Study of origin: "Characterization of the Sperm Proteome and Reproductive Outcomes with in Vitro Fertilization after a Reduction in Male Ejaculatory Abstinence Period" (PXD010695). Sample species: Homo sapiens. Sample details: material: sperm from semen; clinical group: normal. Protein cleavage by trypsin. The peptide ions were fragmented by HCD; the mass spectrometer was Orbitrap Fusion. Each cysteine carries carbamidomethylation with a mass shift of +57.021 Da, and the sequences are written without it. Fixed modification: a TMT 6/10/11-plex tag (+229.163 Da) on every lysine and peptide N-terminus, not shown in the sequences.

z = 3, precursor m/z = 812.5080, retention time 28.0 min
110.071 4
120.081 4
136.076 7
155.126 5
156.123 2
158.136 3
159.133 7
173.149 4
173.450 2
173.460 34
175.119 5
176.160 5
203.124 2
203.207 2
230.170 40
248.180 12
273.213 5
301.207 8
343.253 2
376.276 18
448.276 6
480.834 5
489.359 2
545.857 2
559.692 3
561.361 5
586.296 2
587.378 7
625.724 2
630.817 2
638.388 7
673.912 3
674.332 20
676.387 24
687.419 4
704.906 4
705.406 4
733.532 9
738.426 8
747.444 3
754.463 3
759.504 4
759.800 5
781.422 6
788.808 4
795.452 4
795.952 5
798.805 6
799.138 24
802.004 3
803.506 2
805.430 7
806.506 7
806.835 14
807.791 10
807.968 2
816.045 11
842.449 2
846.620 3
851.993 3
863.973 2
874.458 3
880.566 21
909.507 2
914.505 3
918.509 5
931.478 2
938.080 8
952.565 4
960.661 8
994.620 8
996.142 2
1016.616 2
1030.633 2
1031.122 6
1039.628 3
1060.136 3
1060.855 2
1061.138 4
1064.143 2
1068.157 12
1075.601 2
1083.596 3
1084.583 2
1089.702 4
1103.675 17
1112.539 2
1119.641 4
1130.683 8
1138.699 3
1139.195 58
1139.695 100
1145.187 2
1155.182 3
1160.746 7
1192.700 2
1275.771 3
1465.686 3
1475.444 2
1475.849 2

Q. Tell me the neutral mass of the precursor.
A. Evaluating 3 × (m/z − 1.00728) gives 2434.502 Da.

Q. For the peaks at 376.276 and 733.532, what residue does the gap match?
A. With a residue mass of 357.258, lysine (K) with a TMT 6/10/11-plex tag matches the gap of 357.256.

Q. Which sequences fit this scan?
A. AFLDELKAENIKK [near certain]

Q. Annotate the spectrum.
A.
ion	m/z
y1	376.276
y2	733.532
y3	846.620
y4	960.661
y4(2+)	480.834
y5	1089.702
y6	1160.746
y7(2+)	759.504
y8(2+)	816.045
y9(2+)	880.566
y10(2+)	938.080
y10(3+)	625.724
y11(2+)	994.620
y12(2+)	1068.157
b1	301.207
b2	448.276
b3	561.361
b4	676.387
b5	805.430
b6	918.509
b7	1275.771
b7(2+)	638.388
b8(2+)	673.912
b9	1475.849
b9(2+)	738.426
b10(2+)	795.452
b11(2+)	851.993
a1	273.213
precursor-H2O(3+)	806.506
precursor-NH3(3+)	806.835
immonium F	120.081
cleaved tag	230.170
b10(2+) isotope	795.952